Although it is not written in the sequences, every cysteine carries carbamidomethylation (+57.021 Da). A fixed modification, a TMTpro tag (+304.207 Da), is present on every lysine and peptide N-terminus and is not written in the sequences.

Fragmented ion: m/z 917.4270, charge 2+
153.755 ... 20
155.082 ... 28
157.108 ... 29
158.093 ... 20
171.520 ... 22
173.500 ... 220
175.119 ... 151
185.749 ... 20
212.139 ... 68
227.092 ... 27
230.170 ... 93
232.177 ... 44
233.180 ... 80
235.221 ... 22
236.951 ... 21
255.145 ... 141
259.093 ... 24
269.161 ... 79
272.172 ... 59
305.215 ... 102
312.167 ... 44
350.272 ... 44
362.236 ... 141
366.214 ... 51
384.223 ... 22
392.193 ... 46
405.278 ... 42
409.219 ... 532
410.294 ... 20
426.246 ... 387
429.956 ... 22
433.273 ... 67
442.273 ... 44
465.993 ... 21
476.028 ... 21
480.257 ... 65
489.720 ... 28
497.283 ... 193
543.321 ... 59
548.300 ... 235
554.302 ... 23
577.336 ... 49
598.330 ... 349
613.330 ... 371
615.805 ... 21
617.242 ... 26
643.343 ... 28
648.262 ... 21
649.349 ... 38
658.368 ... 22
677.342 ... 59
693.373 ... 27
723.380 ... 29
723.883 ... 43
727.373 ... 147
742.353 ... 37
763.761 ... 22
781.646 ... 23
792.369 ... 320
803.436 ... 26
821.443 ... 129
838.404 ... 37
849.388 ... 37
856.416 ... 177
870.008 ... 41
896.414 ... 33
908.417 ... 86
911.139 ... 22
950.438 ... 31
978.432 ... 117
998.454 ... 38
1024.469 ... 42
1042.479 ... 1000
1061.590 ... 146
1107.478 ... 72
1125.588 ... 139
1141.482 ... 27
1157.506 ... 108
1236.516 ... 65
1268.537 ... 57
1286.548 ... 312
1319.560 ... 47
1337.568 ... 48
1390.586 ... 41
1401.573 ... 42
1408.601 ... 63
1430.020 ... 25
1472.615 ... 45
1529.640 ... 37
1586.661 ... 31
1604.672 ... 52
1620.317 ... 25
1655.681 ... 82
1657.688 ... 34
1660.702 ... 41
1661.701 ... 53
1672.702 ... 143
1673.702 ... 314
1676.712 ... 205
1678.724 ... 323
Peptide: GADEDGEEETAPGPR
Confidence: high
Modifications: only the fixed ones
Molecular formula: C68[13C]7H117N19[15N]2O32
Cleavages seen: 13 of 14
From protein: Protein tweety homolog (Ttyh3, A0A0G2K0W3)
Position in protein: 418-432
Precursor neutral mass: 1832.839 Da
Identified fragments: 1042.479 [y_10], 409.219 [y_4-NH3], 426.246 [y_4], 598.330 [y_6], 792.369 [b_5], 1286.548 [y_12], 548.300 [b_3], 497.283 [y_5], 856.416 [y_8], 175.119 [y_1], 727.373 [y_7], 362.236 [b_1], 255.145 [y_2-NH3], 978.432 [b_7], 1157.506 [y_11], 305.215 [cleaved tag], 908.417 [p-H2O(2+)], 1107.478 [b_8], 433.273 [b_2], 480.257 [y_5-NH3], 1236.516 [b_9], 1408.601 [b_11], 677.342 [b_4], 272.172 [y_2], 1268.537 [y_12-H2O], 1337.568 [b_10], 1319.560 [b_10-H2O], 1472.615 [y_14], 312.167 [y_3-NH3], 405.278 [a_2], 1024.469 [y_10-H2O], 1401.573 [y_13], 1390.586 [b_11-H2O], 649.349 [a_4], 849.388 [b_6], 838.404 [y_8-H2O], 950.438 [a_7], 157.108 [y_1-H2O], 155.082 [internal PG], 259.093 [internal EE], 158.093 [y_1-NH3]

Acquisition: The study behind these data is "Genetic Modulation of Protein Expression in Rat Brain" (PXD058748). Sample origin: Rattus norvegicus. Conditions of this sample: material: whole brain. The proteins were cleaved with trypsin. Run on Orbitrap Fusion, fragmented with HCD.